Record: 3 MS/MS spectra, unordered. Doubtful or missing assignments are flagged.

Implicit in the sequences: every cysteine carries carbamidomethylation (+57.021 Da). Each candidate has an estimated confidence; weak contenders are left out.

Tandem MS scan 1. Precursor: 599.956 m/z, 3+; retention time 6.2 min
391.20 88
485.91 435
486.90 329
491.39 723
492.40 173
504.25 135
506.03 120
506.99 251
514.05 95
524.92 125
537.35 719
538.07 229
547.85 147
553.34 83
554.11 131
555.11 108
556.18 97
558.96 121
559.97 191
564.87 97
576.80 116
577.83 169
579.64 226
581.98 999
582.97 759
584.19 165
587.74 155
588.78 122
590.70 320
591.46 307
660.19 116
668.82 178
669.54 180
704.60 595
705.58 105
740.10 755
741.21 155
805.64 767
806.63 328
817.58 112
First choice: STMAAQNLPEQHVSER 0.90
Protein: Transcription factor E2F5 (E2f5, Q61502)
Measured neutral mass: 1796.846 Da
Peak labels:
391.20	y3 or b4
491.39	y8++
537.35	y14+++
547.85	y9++
668.82	y11++
704.60	y12++ or b13++
740.10	y13++
805.64	y14++
817.58	b8

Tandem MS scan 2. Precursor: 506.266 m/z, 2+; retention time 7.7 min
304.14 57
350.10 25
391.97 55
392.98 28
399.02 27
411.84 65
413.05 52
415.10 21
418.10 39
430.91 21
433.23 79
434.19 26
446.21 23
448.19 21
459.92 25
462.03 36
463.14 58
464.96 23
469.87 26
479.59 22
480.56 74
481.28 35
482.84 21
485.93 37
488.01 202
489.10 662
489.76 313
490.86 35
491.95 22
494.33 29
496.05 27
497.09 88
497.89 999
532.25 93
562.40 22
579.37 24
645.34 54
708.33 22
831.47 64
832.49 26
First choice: YPPGVPPER 0.80 or anything else 0.20
Measured neutral mass: 1010.517 Da
Peak labels:
304.14	y2
415.10	b4
481.28	y4-NH3
497.09	prec-H2O++
579.37	y5-H2O
708.33	b7
831.47	y8-NH3
832.49	y8-NH3 iso1

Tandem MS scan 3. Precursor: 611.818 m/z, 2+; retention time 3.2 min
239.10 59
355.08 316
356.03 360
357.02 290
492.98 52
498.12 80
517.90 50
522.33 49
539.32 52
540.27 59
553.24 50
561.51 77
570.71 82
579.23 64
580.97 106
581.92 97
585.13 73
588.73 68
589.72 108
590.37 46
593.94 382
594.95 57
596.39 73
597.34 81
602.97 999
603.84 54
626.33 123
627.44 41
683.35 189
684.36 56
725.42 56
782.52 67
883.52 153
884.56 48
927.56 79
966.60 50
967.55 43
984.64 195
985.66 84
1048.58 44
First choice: IPATEDRQHR 0.65 or anything else 0.35
Measured neutral mass: 1221.621 Da
Peak labels:
356.03	y5++
579.23	y4-NH3
596.39	y4
602.97	prec-H2O++
883.52	a8
1048.58	b9

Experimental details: The sample was sourced from Mus musculus. Protein cleavage by trypsin. Fragment masses are of low resolution, good to about 0.5 m/z.